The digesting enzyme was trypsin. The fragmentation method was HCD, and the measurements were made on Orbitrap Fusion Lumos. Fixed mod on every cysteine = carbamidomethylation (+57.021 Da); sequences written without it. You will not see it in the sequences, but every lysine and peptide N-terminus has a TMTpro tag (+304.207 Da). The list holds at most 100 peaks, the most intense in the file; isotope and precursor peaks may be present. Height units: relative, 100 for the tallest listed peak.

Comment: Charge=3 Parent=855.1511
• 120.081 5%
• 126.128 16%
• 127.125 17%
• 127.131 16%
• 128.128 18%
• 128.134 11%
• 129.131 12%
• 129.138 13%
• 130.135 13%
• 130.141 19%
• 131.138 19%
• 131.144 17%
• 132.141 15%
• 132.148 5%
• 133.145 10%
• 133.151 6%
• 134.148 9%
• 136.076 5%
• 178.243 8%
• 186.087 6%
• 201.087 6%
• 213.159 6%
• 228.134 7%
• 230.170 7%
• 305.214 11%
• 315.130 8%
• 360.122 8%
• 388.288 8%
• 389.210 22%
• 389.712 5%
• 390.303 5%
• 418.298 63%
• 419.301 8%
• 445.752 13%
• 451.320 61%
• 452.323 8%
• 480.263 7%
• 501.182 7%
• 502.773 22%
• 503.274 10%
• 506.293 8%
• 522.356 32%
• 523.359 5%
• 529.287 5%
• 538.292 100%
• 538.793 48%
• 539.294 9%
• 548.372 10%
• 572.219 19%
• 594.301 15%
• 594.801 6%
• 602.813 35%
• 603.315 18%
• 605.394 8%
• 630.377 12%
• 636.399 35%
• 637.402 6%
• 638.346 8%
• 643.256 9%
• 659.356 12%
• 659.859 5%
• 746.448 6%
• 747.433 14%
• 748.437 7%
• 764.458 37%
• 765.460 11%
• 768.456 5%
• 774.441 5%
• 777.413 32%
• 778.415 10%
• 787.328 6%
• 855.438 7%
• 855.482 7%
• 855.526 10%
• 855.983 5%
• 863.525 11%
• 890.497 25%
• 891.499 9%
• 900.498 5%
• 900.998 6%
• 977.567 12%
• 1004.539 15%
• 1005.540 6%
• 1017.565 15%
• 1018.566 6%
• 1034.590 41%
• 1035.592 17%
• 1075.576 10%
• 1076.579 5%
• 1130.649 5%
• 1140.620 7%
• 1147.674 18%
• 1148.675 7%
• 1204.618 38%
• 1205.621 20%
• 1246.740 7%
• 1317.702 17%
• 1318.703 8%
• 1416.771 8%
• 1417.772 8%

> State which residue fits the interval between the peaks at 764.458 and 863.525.
The residue matching the gap of 99.067 is valine (V), residue mass 99.068.

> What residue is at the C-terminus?
Lysine, i.e. K.

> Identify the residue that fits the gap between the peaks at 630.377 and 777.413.
The step is 147.036; methionine (M) with oxidation has residue mass 147.035 and matches it.

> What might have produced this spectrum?
* LPDM(+15.99)LNAEIVLGNVQNAK	99%

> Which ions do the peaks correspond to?
mz,ion
126.128,reporter
127.125,reporter
127.131,reporter
128.128,reporter
128.134,reporter
129.131,reporter
129.138,reporter
130.135,reporter
130.141,reporter
131.138,reporter
131.144,reporter
132.141,reporter
132.148,reporter
133.145,reporter
133.151,reporter
134.148,reporter
186.087,int NA
201.087,int AE
213.159,int IV
228.134,int LN
305.214,whole tag
315.130,int NAE
360.122,int PDM(+15.99)
390.303,a1
418.298,b1
419.301,b1 isotope
451.320,y1
452.323,y1 isotope
522.356,y2
523.359,y2 isotope
630.377,b3
636.399,y3
637.402,y3 isotope
746.448,y4-H2O
747.433,y4-NH3
748.437,y4-NH3 isotope
764.458,y4
765.460,y4 isotope
777.413,b4
778.415,b4 isotope
863.525,y5
890.497,b5
891.499,b5 isotope
977.567,y6
1004.539,b6
1005.540,b6 isotope
1017.565,y7-NH3
1018.566,y7-NH3 isotope
1034.590,y7
1035.592,y7 isotope
1075.576,b7
1076.579,b7 isotope
1130.649,y8-NH3
1140.620,b8-CH4SO
1147.674,y8
1148.675,y8 isotope
1204.618,b8
1205.621,b8 isotope
1246.740,y9
1317.702,b9
1318.703,b9 isotope
1416.771,b10
1417.772,b10 isotope

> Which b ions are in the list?
b1, b3, b4, b5, b6, b7, b8, b9 and b10.

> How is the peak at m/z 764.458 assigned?
That's y4 at m/z 764.458, in other words the last 4 residues (QNAK), charge 1+.